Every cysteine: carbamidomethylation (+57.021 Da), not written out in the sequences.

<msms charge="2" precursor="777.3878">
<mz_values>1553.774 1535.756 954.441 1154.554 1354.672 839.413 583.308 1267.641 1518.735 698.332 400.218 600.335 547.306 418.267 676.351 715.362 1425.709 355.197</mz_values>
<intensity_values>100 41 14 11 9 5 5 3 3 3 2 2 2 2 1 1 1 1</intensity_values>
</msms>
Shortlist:
1. QASLK[+72.0211]DYEETIGK: likely, 75%
Peaks accounted for:
- 400.218: b4
- 418.267: y4
- 547.306: y5
- 583.308: b5-NH3
- 600.335: b5
- 676.351: y6
- 698.332: b6-NH3
- 715.362: b6
- 839.413: y7
- 954.441: y8
- 1154.554: y9
- 1267.641: y10
- 1354.672: y11
- 1425.709: y12
- 1553.774: parent

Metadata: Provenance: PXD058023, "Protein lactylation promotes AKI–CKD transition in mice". Species sampled: Mus musculus. Proteolysis: trypsin. Acquisition was done on timsTOF Pro. The software merged each recognised isotope cluster into one peak at charge 1.